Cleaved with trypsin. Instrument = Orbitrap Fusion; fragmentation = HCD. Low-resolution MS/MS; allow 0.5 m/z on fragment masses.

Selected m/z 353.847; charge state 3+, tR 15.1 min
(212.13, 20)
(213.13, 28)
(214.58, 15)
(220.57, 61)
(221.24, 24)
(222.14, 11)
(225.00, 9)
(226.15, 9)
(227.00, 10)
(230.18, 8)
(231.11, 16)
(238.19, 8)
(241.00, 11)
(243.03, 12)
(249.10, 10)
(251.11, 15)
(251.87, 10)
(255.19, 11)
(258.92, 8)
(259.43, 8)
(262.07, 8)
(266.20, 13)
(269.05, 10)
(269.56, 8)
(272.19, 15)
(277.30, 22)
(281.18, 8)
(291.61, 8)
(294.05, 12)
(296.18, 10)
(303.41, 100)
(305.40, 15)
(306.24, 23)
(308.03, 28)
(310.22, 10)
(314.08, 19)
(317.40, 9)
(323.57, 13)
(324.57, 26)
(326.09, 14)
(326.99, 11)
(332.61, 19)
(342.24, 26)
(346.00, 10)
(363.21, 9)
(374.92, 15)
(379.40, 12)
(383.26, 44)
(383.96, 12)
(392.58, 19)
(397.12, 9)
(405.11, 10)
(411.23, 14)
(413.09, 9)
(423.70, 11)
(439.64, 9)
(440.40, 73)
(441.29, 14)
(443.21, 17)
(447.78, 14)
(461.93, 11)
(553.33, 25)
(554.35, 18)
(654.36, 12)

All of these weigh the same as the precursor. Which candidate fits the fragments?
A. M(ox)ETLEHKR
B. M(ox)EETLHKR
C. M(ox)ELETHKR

B fits best.

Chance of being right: 0.99
Fragment matches: b2 or y4(2+) at 277.30 | y2 at 303.41 | b6(2+) at 379.40 | y6(2+) at 392.58 | y3 at 440.40 | y3 isotope at 441.29